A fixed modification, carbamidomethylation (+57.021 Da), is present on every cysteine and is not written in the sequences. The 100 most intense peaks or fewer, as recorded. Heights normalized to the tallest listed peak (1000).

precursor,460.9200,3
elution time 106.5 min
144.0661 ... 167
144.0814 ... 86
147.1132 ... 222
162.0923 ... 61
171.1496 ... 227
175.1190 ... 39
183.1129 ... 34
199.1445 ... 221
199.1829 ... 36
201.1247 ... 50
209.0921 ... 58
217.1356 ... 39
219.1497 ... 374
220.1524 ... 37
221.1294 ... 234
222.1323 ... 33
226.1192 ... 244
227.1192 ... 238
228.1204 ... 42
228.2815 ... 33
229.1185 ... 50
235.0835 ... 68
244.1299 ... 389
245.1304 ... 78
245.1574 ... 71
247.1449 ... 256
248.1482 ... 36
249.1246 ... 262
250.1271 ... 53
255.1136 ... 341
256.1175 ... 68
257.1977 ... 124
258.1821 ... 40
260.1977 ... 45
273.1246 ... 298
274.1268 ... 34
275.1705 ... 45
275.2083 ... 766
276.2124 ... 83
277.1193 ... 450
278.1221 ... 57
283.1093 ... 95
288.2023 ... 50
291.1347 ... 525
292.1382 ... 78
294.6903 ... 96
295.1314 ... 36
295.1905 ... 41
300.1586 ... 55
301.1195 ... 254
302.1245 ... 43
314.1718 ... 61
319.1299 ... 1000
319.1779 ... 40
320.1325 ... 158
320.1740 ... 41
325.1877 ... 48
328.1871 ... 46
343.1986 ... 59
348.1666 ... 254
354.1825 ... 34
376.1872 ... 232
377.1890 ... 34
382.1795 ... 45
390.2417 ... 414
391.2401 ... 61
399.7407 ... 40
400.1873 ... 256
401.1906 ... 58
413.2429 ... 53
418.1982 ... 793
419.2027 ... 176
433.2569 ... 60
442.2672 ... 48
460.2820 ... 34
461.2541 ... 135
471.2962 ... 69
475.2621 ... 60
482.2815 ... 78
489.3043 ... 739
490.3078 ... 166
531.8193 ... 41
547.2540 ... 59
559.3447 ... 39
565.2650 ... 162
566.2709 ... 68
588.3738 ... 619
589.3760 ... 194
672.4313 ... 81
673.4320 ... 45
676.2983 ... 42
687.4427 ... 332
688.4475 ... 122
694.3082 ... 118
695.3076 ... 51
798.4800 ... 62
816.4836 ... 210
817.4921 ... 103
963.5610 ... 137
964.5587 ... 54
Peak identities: 147.1132 [y1 +K], 275.2083 [y2 +K], 489.3043 [y4 +VD], 245.1574 [y4++], 588.3738 [y5 +V], 294.6903 [y5++], 687.4427 [y6 +V], 816.4836 [y7 +E], 963.5610 [y8 +F], 482.2815 [y8++], 531.8193 [y9++ +V], 319.1299 [b2 +[Acetyl]-EF], 418.1982 [b3 +V], 565.2650 [b4 +F], 694.3082 [b5 +E], 257.1977 [y2-H2O], 258.1821 [y2-NH3], 471.2962 [y4-H2O], 798.4800 [y7-H2O], 399.7407 [y7-H2O++], 301.1195 [b2-H2O], 400.1873 [b3-H2O], 547.2540 [b4-H2O], 676.2983 [b5-H2O], 144.0661 [a1], 291.1347 [a2], 171.1496 [int(VV-CO)], 199.1445 [int(VV)], 201.1247 [int(EV-CO)], 219.1497 [int(FV-CO)], 229.1185 [int(EV)], 244.1299 [int(DK)], 247.1449 [int(FV)], 249.1246 [int(FE-CO)], 277.1193 [int(FE)], 314.1718 [int(VVD)], 328.1871 [int(EVV)], 343.1986 [int(VDK)], 376.1872 [int(VFE)], 413.2429 [int(VVVD)], 442.2672 [int(VVDK)], 220.1524 [int(FV-CO) iso1], 245.1304 [int(DK) iso1], 248.1482 [int(FV) iso1], 250.1271 [int(FE-CO) iso1], 276.2124 [y2 iso1], 278.1221 [int(FE) iso1], 292.1382 [a2 iso1], 295.1905 [y5++ iso1], 302.1245 [b2-H2O iso1], 320.1325 [b2 iso1], 377.1890 [int(VFE) iso1], 401.1906 [b3-H2O iso1], 419.2027 [b3 iso1], 490.3078 [y4 iso1], 566.2709 [b4 iso1], 589.3760 [y5 iso1], 688.4475 [y6 iso1], 695.3076 [b5 iso1], 817.4921 [y7 iso1], 964.5587 [y8 iso1]
Suggested sequence: [Acetyl]-EFVFEVVVDKK
P(correct): 85%
Mods: acetylation on the N-terminus | Molecular formula: C66H101N13O19 | Precursor neutral mass: 1379.738 Da | Stretches of unproven order: E1-F2, V8-D9

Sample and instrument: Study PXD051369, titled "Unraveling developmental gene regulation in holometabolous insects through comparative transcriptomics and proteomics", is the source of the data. The specimen is from Bombyx mori. Recorded for this sample: material: whole animal; time: pupa, day 3 post-pupation; stage: pupa. The proteins had been digested by trypsin. The peptide ions were fragmented by HCD; the mass spectrometer was Orbitrap Exploris 480.